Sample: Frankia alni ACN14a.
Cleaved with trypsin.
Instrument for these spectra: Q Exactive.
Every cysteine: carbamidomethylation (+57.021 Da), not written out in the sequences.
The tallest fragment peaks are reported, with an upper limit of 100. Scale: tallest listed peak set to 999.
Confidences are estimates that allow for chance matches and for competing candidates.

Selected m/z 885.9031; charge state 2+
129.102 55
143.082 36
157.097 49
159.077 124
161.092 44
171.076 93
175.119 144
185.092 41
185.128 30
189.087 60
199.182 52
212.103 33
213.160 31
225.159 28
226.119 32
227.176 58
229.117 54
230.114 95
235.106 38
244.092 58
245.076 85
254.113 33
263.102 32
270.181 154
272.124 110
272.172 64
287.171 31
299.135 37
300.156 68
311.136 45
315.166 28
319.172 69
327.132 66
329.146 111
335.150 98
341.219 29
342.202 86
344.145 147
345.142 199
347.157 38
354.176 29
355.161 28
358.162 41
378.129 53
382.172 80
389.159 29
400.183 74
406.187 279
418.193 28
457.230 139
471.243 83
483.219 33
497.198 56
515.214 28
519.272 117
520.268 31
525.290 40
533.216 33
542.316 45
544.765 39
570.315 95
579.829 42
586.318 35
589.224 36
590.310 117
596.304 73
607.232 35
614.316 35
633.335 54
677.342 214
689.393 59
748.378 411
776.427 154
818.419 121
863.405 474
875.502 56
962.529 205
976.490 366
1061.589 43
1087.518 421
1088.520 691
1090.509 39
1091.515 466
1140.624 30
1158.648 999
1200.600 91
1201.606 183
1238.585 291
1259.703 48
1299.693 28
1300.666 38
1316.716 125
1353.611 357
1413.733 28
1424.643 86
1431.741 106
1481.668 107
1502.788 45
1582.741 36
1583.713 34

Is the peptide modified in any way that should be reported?
No, there is none to report.

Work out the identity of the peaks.
a2+ 161.092 | b2-H2O+ 171.076 | y1+ 175.119 | b2+ 189.087 | internal-TGA-H2O 212.103 | internal-TGA 230.114 | internal-GAD 244.092 | b3-H2O+ 272.124 | internal-LDA 300.156 | b4-H2O+ 329.146 | y2+ 335.150 | internal-DLD 344.145 | internal-TGAD 345.142 | b4+ 347.157 | internal-DFD 378.129 | y3-NH3+ 389.159 | b5-H2O+ 400.183 | y3+ 406.187 | b5+ 418.193 | b6-H2O+ 515.214 | y4+ 519.272 | b6+ 533.216 | y5+ 590.310 | y6+ 677.342 | y7+ 748.378 | y8+ 863.405 | y9+ 976.490 | y10+ 1091.515 | y11+ 1238.585 | y12+ 1353.611 | y13+ 1424.643 | y14+ 1481.668

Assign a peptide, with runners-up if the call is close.
STTGADFDLDASAIACR
Conf.: 99%
Apparently also in the isolation window: GVLADGTPVSVSGTLVGSR, 2+, precursor 886.48. Ions: b2+ 157.097 | b3+ 270.181 | y3+ 319.172 | b4+ 341.219 | b7+ 614.316 | y7+ 689.393 | y8+ 776.427 | y10+ 962.529 | y11+ 1061.589 | y12+ 1158.648 | y13+ 1259.703 | y14+ 1316.716 | y15+ 1431.741 | y16+ 1502.788